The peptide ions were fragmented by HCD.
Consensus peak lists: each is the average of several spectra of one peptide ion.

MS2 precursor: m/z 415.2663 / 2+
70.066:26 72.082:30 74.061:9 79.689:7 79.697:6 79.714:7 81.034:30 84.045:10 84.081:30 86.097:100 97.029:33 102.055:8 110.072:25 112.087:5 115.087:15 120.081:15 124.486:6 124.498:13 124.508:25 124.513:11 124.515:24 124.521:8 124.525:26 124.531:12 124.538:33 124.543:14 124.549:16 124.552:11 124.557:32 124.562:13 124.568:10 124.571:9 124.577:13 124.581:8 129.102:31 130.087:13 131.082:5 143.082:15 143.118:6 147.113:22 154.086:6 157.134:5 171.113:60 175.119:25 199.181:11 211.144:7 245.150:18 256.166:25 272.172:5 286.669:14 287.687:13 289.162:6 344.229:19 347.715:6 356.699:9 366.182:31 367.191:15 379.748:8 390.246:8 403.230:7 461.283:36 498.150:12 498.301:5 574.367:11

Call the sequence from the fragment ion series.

The neutral mass calculated from the precursor m/z 415.2663 and charge 2+ is 828.518 Da.

y series, read from the C-terminus, starting from water plus a proton (19.018):
y1 175.119: +156.101 = R
y3 390.246: +215.127 = maybe K + S; order not shown
y4 461.283: +71.037 = A
y5 574.367: +113.084 = L/I
Whole peptide (MH+) minus the last y ion: 255.16 = maybe R + V; order not shown

The b ions, taken from the N-terminus, build up from a proton (1.007):
b2 143.082: +142.075 = maybe A + A
b3 256.166: +113.084 = L/I

The steps fix [142.075]LLA[215.127]R, where a mass stands for residues that they leave open. Leu and Ile weigh the same, so both are written L.

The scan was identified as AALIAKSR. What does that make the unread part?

The gap of 142.075 is AA, calculated 142.074.
The gap of 215.127 is KS, calculated 215.127.
Peptide mass: 828.518 Da (calculated).

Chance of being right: 0.99
Peak identities:
86.097  L/I immonium
461.283  y4
84.081  K-17 immonium
175.119  y1
256.166  b3
344.229  y6(2+)
115.087  a2
143.082  b2
287.687  y5(2+)
574.367  y5
379.748  y7(2+)
390.246  y3
112.087  R-17 immonium